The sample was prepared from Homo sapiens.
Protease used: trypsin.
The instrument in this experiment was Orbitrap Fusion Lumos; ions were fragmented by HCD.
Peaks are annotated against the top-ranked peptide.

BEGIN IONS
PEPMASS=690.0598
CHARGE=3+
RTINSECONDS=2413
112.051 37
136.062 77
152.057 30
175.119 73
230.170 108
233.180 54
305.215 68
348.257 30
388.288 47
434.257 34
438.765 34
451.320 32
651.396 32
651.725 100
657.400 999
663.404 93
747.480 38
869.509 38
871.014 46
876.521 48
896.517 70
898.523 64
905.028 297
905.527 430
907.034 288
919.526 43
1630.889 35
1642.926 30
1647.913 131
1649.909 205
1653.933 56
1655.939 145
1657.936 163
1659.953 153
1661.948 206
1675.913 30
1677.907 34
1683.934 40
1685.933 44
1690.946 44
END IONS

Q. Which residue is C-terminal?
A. R = arginine.

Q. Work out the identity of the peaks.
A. y1 +R at 175.119 | b1 +(tmtpro)-E at 434.257 | y4-H3PO4 at 747.480 | y5-H3PO4 at 876.521 | y5-H3PO4++ at 438.765 | b8-H3PO4++ at 898.523 | prec-H3PO4+++ at 657.400 | intact tag at 305.215

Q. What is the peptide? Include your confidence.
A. (tmtpro)-EK(tmtpro)VEEK(tmtpro)AS(ph)R - confident, 99%

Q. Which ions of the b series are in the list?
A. b1.

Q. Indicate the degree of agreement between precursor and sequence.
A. m/z (calc) = 690.0588; error = +1.4 ppm.